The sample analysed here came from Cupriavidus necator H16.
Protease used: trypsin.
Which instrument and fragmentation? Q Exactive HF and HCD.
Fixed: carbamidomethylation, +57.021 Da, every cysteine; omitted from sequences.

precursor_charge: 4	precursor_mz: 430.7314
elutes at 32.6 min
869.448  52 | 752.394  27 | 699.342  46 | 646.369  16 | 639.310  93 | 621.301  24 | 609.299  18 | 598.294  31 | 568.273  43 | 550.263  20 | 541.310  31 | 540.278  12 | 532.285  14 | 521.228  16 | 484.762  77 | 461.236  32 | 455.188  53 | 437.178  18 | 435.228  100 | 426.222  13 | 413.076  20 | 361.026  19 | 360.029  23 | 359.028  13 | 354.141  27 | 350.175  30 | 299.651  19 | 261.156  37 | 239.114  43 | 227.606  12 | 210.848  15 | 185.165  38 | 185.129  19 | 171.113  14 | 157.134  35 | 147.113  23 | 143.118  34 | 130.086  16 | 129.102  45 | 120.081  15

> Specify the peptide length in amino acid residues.
Its length is 16 residues.

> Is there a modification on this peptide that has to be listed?
No, none.

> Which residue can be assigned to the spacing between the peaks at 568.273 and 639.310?
The gap equals 71.037 and corresponds to alanine (A), which has a residue mass of 71.037.

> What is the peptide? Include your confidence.
THDTLALVGLTHAENK
Assignment confidence: 0.99

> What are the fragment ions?
y1-18 129.102, y1-17 130.086, int(GL-28) 143.118, y1 147.113, int(LA-28) 157.134, int(GL) 171.113, int(LA) 185.129, b2 239.114, y2 261.156, y5(2+) 299.651, y6(2+) 350.175, b3 354.141, y8(2+) 435.228, b4-18 437.178, b4 455.188, y4 461.236, y9(2+) 484.762, a5 540.278, b5-18 550.263, b5 568.273, y5 598.294, b6-18 621.301, b6 639.310, y6 699.342, b7 752.394, y8 869.448